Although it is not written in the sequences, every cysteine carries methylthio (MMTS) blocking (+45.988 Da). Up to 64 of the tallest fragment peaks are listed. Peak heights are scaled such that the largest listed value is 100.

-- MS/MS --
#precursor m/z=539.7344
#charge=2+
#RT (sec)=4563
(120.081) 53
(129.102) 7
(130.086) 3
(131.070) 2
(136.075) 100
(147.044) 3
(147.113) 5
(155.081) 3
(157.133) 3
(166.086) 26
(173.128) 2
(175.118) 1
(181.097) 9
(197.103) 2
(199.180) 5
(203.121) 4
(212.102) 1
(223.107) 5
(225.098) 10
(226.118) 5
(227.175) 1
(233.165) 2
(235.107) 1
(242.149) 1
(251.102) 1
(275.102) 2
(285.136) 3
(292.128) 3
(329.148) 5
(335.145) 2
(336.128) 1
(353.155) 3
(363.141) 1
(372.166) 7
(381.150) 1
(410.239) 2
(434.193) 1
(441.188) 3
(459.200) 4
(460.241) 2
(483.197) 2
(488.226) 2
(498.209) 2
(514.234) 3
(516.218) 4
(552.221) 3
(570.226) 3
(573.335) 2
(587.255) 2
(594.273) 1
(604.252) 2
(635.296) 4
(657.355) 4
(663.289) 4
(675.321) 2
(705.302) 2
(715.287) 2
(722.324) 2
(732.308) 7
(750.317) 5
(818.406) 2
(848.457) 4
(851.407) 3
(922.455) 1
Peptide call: YQSHFSYF
Estimated confidence: confident, 98%
Formula: C53H63N11O14
Bonds covered: 5 of 7
Identified fragments: imm Y 136.08 | imm F 120.08 | y1 166.09 | int(SH) 225.10 | int(SHF) 372.17 | b6-H2O 732.31 | b6 750.32 | int(SY-CO) 223.11 | y2 329.15 | b4 516.22 | int(SHFS) 459.20 | b5 663.29 | int(HF) 285.14 | int(QSH) 353.16 | b2 292.13 | a4 488.23 | int(SH-CO) 197.10 | a6 722.32 | int(QSH-H2O) 335.15 | b2-NH3 275.10 | b4-H2O 498.21 | int(SY) 251.10 | int(FS) 235.11

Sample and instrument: The material is from Marchantia polymorpha. The digesting enzyme was trypsin. The fragmentation method was HCD, and the measurements were made on Orbitrap Exploris 480.